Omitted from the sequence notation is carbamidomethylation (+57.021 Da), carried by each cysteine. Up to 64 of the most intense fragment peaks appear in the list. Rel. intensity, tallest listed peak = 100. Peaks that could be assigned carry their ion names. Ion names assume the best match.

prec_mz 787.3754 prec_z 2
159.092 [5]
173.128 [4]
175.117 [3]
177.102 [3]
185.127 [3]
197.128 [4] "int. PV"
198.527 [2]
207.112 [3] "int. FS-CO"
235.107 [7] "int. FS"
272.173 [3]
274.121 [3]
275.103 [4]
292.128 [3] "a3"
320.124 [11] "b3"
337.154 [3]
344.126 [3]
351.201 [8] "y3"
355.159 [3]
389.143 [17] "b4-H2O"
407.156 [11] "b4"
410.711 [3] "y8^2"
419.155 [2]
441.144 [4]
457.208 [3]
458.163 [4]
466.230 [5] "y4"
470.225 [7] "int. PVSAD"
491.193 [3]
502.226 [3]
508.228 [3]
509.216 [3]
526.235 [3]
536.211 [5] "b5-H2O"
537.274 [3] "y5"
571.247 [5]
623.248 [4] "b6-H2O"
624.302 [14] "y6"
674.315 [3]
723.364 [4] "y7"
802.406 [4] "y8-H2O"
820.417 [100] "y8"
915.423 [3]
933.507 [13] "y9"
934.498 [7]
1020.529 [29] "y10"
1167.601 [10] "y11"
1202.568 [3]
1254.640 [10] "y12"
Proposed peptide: DGFSFSIPVSADGFK
Estimated confidence: very high
Intensity explained: 75%
Bond coverage: 10 of 14

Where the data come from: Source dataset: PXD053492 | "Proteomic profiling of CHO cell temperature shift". Sample organism: Cricetulus griseus. Protein digestion was performed with trypsin. Mass spectrometer Orbitrap Eclipse, fragmentation HCD.